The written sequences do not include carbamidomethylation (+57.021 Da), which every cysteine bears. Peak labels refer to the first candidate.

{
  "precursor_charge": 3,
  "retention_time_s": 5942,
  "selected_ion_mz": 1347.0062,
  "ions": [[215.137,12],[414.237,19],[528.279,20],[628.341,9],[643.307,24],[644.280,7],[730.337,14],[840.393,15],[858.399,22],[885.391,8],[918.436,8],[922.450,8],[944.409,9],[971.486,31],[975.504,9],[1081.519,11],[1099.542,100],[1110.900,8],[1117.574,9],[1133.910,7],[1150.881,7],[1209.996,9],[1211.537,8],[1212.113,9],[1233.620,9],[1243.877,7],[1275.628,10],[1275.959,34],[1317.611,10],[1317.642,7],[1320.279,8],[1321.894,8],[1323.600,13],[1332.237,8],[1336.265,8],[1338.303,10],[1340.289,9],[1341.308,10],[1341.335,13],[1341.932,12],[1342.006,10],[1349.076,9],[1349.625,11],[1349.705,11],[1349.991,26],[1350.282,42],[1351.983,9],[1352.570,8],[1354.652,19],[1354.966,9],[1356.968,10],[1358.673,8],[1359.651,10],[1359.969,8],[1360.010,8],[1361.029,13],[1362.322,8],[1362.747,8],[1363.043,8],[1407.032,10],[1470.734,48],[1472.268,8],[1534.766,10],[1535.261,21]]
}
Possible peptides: no reliable match
Measured neutral mass: 4037.997 Da

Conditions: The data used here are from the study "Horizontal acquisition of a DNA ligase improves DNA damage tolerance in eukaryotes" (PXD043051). Sampled organism(s): Adineta vaga. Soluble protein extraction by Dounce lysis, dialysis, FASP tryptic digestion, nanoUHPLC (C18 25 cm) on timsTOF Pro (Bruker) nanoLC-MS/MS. Sample conditions: material: whole animal soluble protein extract. Digestion enzyme: trypsin. The instrument was timsTOF Pro.